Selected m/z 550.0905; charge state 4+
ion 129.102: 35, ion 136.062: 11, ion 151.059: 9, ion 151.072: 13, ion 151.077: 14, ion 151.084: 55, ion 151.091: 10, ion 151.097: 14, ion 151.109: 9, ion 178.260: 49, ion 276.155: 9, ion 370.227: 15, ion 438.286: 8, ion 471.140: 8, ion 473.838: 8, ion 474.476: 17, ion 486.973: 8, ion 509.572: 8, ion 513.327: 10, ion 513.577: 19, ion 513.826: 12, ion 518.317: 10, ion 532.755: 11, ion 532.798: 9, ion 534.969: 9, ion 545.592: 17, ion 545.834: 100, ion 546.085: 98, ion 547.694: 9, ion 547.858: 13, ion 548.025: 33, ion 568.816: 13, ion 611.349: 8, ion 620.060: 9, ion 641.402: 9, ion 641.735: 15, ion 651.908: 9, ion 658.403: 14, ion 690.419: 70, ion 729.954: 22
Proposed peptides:
* KPDAAKKGVVKAEKSKKKKE - 0.90
Modified residues: none
Molecular formula: C97H177N29O28
Precursor mass error: +0.5 ppm
Explained intensity: 47%
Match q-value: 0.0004
Organism: Homo sapiens
Labelled peaks:
m/z 545.83: parent-NH3++++
m/z 546.09: parent-NH3++++ isotope
m/z 690.42: y19+++
m/z 729.95: y13++
m/z 545.59: parent-H2O++++
m/z 370.23: b7++
m/z 641.74: b18+++ isotope
m/z 276.16: y2+
m/z 651.91: y11++
m/z 641.40: b18+++
m/z 438.29: y7++
m/z 611.35: b6+
m/z 486.97: y13+++

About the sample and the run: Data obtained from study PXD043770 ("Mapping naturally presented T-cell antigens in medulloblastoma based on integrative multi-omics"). Sample from Homo sapiens. Conditions of this sample: material: brain tumor tissue; clinical group: medulloblastoma; extract: HLA class II immunoprecipitation (Tü39 and L243). The spectra come from peptides that were not subjected to protease digestion. Fragment spectra were generated by HCD and measured on Orbitrap Fusion Lumos.